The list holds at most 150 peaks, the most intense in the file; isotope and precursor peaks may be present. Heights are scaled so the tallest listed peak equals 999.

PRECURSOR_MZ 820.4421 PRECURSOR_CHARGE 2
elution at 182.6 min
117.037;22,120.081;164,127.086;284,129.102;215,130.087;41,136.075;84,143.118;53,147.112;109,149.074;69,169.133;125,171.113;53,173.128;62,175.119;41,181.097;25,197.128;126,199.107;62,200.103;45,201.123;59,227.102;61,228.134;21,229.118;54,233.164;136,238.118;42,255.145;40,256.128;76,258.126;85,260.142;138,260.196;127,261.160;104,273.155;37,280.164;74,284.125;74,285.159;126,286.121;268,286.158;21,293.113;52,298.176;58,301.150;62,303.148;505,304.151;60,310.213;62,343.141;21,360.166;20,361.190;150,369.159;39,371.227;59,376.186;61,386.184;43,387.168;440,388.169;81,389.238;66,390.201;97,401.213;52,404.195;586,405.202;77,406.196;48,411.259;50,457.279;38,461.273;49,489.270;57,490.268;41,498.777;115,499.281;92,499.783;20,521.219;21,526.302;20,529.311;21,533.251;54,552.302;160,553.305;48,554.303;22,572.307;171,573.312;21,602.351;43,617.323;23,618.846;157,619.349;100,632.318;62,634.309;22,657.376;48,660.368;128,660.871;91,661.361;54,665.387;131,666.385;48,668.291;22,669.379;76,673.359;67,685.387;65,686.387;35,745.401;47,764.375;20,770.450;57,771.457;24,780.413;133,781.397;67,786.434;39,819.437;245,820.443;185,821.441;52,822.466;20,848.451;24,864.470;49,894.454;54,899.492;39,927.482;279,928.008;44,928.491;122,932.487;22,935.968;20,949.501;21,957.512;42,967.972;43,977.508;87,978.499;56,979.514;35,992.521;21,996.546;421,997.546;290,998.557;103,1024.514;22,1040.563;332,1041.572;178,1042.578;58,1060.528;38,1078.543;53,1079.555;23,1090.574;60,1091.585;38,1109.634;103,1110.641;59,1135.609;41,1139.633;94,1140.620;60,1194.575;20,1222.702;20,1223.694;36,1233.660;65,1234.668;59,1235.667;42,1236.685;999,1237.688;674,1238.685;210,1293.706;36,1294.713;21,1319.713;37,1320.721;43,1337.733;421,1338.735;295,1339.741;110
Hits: {"[+43.0058]-MKTPVLFDIYEIK": "confident"}
Chemical formula: C77H122N16O21S | Calculated mass: 1638.8691 Da | Mass error: +0.3 ppm | Explained intensity: 64% | Bonds covered: 11 of 12 | Protein: Annexin A11 (ANXA11, P50995) | Location: 270-282 | Stretches of unproven order: M1-K2
Fragment matches: 120.081 -> imm F | 129.102 -> y1-H2O | 130.087 -> y1-NH3 | 136.075 -> imm Y | 147.112 -> y1 | 169.133 -> internal PV-CO | 171.113 -> internal TP-CO | 181.097 -> internal TP-H2O | 197.128 -> internal PV | 199.107 -> internal TP | 201.123 -> internal DI-CO | 229.118 -> internal DI | 233.164 -> internal LF-CO | 260.196 -> y2 | 261.160 -> internal LF | 280.164 -> internal TPV-H2O | 286.121 -> b2-NH3 | 293.113 -> internal YE | 298.176 -> internal TPV | 303.148 -> b2 | 304.151 -> b2 M+1 | 310.213 -> internal PVL | 371.227 -> y3-H2O | 376.186 -> internal LFD | 386.184 -> b3-H2O | 387.168 -> b3-NH3 | 388.169 -> b3-NH3 M+1 | 389.238 -> y3 | 404.195 -> b3 | 405.202 -> b3 M+1 | 406.196 -> internal IYE | 411.259 -> internal TPVL | 457.279 -> internal PVLF | 489.270 -> internal LFDI | 521.219 -> internal DIYE | 552.302 -> y4 | 553.305 -> y4 M+1 | 554.303 -> y4 M+2 | 572.307 -> internal PVLFD | 573.312 -> internal PVLFD M+1 | 617.323 -> b10-H2O++ | 618.846 -> y10++ | 619.349 -> y10++ M+1 | 660.368 -> y11-H2O++ | 660.871 -> y11-H2O++ M+1 | 665.387 -> y5 | 666.385 -> y5 M+1 | 685.387 -> internal PVLFDI | 686.387 -> internal PVLFDI M+1 | 780.413 -> y6 | 820.443 -> precursor++ | 927.482 -> y7 | 928.491 -> y7 M+1 | 1040.563 -> y8 | 1041.572 -> y8 M+1 | 1042.578 -> y8 M+2 | 1139.633 -> y9 | 1236.685 -> y10 | 1237.688 -> y10 M+1 | 1238.685 -> y10 M+2 | 1319.713 -> y11-H2O | 1320.721 -> y11-H2O M+1 | 1337.733 -> y11 | 1338.735 -> y11 M+1 | 1339.741 -> y11 M+2

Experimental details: The analysed material came from Homo sapiens. Recorded for this sample: strain: LoVo. The peptide ions were fragmented by HCD.